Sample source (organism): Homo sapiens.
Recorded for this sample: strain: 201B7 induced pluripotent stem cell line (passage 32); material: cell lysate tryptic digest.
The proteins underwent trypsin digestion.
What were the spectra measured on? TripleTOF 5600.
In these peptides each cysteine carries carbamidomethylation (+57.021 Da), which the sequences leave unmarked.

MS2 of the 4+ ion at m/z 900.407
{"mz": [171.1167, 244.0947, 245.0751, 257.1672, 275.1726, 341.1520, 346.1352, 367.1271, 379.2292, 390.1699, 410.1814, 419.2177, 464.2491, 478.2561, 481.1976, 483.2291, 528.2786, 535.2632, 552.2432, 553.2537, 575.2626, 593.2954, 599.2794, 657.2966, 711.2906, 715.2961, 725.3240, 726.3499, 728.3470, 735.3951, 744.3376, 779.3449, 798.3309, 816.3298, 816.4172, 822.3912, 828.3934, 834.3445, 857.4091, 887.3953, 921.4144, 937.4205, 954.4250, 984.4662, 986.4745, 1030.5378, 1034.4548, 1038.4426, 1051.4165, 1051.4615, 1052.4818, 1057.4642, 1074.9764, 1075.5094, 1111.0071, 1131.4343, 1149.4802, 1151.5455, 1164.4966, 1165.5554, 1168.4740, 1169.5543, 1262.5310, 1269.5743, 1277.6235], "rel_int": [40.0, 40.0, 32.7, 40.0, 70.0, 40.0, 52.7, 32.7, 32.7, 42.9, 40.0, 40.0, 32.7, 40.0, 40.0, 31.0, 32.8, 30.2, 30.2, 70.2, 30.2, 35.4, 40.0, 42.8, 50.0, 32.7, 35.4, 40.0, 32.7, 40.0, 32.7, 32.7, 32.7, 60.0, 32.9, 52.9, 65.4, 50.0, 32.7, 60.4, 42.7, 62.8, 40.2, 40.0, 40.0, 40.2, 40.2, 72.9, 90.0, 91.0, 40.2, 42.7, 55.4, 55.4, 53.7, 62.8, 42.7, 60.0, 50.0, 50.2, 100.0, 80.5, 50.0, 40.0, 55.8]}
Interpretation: GTTSYNEVADELVAEFSAADNHILPNESAYDQK - 90%
Chemical formula: C155H232N40O59
Intensity explained: 23%
Bonds covered: 8 of 32
Protein: Transcription factor Dp-1 (TFDP1, Q14186)
Precursor neutral mass: 3597.599 Da
Interpreted peaks:
- y_2, 275.1726
- y_4, 553.2537
- y_14^2+, 822.3912
- y_8, 954.4250
- y_9-17, 1034.4548
- b_10, 1038.4426
- y_9, 1051.4615
- y_19^2+, 1074.9764
- b_11-18, 1149.4802
- y_21-17^2+, 1151.5455
- b_12-18, 1262.5310
- y_11, 1277.6235